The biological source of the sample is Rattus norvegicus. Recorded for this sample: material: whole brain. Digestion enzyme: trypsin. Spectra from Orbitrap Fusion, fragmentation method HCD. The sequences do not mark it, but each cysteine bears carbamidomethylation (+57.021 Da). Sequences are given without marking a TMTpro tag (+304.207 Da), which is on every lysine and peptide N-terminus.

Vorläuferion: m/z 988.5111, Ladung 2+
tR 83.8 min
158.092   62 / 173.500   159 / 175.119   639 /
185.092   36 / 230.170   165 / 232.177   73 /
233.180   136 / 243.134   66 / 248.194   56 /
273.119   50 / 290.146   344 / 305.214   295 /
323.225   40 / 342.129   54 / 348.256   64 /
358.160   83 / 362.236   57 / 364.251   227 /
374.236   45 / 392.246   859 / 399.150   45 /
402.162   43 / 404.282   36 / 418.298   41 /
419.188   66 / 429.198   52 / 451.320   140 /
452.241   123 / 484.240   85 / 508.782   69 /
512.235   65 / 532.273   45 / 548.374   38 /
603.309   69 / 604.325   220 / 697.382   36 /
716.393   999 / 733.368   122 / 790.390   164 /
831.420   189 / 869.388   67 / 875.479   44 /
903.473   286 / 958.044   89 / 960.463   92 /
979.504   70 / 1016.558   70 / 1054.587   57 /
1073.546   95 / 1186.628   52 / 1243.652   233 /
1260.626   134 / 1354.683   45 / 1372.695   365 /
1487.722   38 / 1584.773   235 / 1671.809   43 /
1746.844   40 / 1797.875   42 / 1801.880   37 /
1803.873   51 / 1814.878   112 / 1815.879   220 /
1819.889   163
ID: SPDEGLIEDLALEDR
Assignment confidence: 0.99
PTMs: only the fixed ones
Formula: C78[13C]7H139N19[15N]2O32
Monoisotopic mass: 1975.0071 Da
Precursor error: +0.3 ppm
Explained intensity: 74%
Species: Rattus norvegicus
Observed mass: 1975.008 Da
Annotated peaks: 175.119 = y1 | 290.146 = y2 | 419.188 = y3 | 532.273 = y4 | 603.309 = y5 | 716.393 = y6 | 831.420 = y7 | 960.463 = y8 | 1073.546 = y9 | 1186.628 = y10 | 1243.652 = y11 | 1372.695 = y12 | 1487.722 = y13 | 1584.773 = y14 | 392.246 = b1 | 604.325 = b3 | 733.368 = b4 | 790.390 = b5 | 903.473 = b6 | 1016.558 = b7 | 1260.626 = b9 | 158.092 = y1-NH3 | 273.119 = y2-NH3 | 402.162 = y3-NH3 | 1354.683 = y12-H2O | 364.251 = a1 | 875.479 = a6 | 979.504 = parent-H2O^2 | 243.134 = internal IE | 342.129 = internal PDE | 358.160 = internal IED | 399.150 = internal PDEG | 429.198 = internal EDLA | 512.235 = internal PDEGL | 305.214 = whole tag